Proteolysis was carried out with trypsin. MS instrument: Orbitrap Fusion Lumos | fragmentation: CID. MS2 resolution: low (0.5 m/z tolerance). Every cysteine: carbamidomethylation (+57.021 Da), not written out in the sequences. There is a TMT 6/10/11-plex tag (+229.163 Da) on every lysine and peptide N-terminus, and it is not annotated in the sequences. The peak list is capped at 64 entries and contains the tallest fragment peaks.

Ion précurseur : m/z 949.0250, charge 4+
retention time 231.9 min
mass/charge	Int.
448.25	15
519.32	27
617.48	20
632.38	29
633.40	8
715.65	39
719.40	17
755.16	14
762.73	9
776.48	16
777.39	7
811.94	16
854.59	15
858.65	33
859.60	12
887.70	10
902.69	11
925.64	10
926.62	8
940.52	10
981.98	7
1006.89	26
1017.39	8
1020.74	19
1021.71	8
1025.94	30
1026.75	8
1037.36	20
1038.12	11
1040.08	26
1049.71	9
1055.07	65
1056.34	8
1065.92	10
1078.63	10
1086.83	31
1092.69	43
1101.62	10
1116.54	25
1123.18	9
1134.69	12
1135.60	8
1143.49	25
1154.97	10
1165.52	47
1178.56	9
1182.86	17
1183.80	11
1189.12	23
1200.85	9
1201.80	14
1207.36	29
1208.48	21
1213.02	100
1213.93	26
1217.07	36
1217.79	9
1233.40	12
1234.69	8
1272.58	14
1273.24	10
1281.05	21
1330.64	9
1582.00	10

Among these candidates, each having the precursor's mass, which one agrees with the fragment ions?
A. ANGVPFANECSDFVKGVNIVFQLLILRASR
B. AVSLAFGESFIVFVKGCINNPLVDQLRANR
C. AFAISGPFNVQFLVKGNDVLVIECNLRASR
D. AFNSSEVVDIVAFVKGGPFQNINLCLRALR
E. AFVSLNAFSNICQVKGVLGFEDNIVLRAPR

C fits best.

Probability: 99%
Fragment ions: 448.25 b_2 | 519.32 b_3 | 632.38 b_4 | 633.40 b_4 isotope | 715.65 y_12++ | 719.40 b_5 | 762.73 y_18+++ | 776.48 b_6 | 777.39 b_6 isotope | 858.65 y_15++ | 1006.89 y_24+++ | 1020.74 b_8 | 1021.71 b_8 isotope | 1025.94 y_25+++ | 1037.36 y_16++ | 1040.08 b_15++ | 1055.07 y_26+++ | 1086.83 y_17++ | 1092.69 y_27+++ | 1101.62 y_9-NH3 | 1134.69 b_9 | 1135.60 b_9 isotope | 1143.49 y_18++ | 1182.86 b_18++ | 1217.07 y_19++ | 1217.79 y_10 | 1281.05 y_20++ | 1330.64 y_11